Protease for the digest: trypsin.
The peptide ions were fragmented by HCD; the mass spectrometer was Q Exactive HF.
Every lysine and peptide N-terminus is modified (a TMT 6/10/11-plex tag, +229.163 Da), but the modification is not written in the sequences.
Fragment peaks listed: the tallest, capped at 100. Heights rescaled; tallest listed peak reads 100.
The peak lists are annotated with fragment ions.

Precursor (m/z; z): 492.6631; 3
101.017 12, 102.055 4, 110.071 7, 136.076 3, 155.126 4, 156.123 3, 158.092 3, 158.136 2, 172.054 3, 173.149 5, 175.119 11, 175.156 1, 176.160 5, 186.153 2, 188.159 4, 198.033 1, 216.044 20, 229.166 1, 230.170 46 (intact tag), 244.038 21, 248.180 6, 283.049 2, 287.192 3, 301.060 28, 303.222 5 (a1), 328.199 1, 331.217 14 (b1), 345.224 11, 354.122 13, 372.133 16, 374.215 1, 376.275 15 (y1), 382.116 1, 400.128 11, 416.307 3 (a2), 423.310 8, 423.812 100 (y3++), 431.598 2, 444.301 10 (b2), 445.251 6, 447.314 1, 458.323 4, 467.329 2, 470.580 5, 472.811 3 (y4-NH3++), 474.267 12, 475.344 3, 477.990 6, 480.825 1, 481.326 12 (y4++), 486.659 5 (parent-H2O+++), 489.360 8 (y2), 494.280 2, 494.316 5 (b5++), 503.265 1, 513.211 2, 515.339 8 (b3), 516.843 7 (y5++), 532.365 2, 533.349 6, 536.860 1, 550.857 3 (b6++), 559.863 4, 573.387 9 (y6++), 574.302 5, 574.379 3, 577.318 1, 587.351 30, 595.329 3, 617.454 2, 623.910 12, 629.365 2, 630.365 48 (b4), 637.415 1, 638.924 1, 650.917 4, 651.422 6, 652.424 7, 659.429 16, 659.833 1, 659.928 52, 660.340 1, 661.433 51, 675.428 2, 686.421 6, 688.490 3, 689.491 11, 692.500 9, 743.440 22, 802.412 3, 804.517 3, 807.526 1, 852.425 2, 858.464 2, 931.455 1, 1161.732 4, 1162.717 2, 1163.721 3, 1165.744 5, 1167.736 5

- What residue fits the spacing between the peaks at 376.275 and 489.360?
  For a gap of 113.085, the match is leucine or isoleucine (L/I), with residue mass 113.084.

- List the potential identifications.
  TLAN(+0.98)KLK
ID confidence: 0.99
Lower-ranked matches: none close

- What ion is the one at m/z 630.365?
  What appears at m/z 630.365 is b4, namely the first 4 residues (TLAN), charge 1+.

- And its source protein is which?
  Tropomyosin (A4URH3), residues 227 to 233.